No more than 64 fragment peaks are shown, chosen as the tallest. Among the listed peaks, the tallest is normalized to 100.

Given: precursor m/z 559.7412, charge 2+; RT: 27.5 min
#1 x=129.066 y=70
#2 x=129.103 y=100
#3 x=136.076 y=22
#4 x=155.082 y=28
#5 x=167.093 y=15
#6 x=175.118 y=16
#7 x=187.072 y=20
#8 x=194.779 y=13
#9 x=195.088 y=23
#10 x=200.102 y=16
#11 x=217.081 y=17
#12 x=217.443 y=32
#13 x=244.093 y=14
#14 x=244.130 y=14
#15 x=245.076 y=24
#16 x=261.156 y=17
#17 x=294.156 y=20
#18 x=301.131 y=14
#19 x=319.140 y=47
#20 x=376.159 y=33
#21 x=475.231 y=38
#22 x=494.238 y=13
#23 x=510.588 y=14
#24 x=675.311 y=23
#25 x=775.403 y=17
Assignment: AGADEAEVGHY 99%
Modified residues: none | Calculated monoisotopic mass: 1117.4676 Da | Error: +0.2 ppm | Matched intensity: 45% | Cleavages seen: 6 of 10 | Observed mass: 1117.468 Da | Termini: one end was not made by the enzyme | Order not fixed by the main ion series: A1-G2, D4-E5, A6-E7, H10-Y11
Annotation:
#1 x=129.066 y=70 (b(2))
#2 x=129.103 y=100 (unknown)
#3 x=136.076 y=22 (imm. Y)
#4 x=155.082 y=28 (unknown)
#5 x=167.093 y=15 (unknown)
#6 x=175.118 y=16 (unknown)
#7 x=187.072 y=20 (unknown)
#8 x=194.779 y=13 (unknown)
#9 x=195.088 y=23 (unknown)
#10 x=200.102 y=16 (b(3))
#11 x=217.081 y=17 (unknown)
#12 x=217.443 y=32 (unknown)
#13 x=244.093 y=14 (internal GAD)
#14 x=244.130 y=14 (unknown)
#15 x=245.076 y=24 (unknown)
#16 x=261.156 y=17 (unknown)
#17 x=294.156 y=20 (internal VGH)
#18 x=301.131 y=14 (y(2)-H2O)
#19 x=319.140 y=47 (y(2))
#20 x=376.159 y=33 (y(3))
#21 x=475.231 y=38 (y(4))
#22 x=494.238 y=13 (unknown)
#23 x=510.588 y=14 (unknown)
#24 x=675.311 y=23 (y(6))
#25 x=775.403 y=17 (unknown)

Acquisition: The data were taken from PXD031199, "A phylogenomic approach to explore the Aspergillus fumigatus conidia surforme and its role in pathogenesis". Trypsin shaving of 1e9 conidia for 5 min at 37 C, filtered, acidified, dried; nanoLC (C18, 90 min gradient) on Q Exactive HF, Top15 DDA, positive mode. Protease: trypsin. MS/MS acquired on Q Exactive HF.